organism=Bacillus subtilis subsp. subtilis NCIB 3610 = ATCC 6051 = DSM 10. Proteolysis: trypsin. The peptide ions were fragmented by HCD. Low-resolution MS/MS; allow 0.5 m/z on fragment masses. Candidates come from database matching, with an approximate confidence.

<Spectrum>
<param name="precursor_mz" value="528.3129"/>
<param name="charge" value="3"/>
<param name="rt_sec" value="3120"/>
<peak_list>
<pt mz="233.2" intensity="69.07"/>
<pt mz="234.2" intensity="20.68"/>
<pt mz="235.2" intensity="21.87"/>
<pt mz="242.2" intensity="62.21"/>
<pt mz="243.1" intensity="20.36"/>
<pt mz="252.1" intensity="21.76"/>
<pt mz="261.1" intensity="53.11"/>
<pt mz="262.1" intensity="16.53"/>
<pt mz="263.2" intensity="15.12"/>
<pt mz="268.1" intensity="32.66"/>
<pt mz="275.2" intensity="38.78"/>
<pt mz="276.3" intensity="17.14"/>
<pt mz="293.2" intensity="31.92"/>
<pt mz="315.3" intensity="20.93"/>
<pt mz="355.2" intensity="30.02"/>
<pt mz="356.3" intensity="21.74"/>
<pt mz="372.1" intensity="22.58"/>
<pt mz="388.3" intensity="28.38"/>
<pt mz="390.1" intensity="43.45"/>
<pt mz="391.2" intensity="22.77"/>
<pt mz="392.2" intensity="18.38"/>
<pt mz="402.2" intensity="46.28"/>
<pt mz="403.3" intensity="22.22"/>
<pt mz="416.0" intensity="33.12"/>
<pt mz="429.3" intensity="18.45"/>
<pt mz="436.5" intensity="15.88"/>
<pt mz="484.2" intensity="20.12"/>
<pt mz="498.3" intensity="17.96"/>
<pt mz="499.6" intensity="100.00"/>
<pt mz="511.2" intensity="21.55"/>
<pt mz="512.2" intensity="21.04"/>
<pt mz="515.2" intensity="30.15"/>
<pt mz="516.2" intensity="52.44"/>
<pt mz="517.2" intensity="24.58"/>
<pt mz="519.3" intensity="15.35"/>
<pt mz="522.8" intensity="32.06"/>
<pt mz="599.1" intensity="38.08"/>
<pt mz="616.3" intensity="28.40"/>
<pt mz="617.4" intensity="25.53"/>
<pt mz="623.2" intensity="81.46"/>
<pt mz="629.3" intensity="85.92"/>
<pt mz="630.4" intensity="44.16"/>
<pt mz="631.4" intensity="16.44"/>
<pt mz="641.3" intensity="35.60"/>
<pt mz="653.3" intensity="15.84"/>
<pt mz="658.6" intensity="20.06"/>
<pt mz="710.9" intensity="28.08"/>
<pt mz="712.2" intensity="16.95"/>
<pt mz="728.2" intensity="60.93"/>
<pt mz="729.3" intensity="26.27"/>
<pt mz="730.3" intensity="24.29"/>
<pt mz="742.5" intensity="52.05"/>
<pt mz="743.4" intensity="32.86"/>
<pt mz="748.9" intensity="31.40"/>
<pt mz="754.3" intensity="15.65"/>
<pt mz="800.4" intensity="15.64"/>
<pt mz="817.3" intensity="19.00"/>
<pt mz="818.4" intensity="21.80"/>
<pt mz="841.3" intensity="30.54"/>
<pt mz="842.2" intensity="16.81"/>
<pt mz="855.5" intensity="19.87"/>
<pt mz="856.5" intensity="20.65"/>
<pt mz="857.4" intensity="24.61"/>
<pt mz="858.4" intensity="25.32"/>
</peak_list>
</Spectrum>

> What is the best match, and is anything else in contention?
N[-17.0265]LGAPYELLLQIKK (strong, 90%)

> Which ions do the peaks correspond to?
268.1 -> b3; 275.2 -> y2; 315.3 -> y5²⁺; 388.3 -> y3; 516.2 -> y4; 517.2 -> y4+i; 599.1 -> b6; 623.2 -> y10²⁺; 629.3 -> y5; 630.4 -> y5+i; 658.6 -> y11²⁺; 728.2 -> b7; 729.3 -> b7+i; 742.5 -> y6; 841.3 -> b8; 842.2 -> b8+i; 855.5 -> y7

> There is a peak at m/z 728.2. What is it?
The identity of the m/z 728.2 peak is b7: the first 7 residues (NLGAPYE), charge 1+.

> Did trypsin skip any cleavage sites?
Total missed: 1 (after K13).

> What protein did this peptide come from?
Pyridoxal 5'-phosphate synthase subunit PdxS (pdxS, P37527), residues 188 to 201.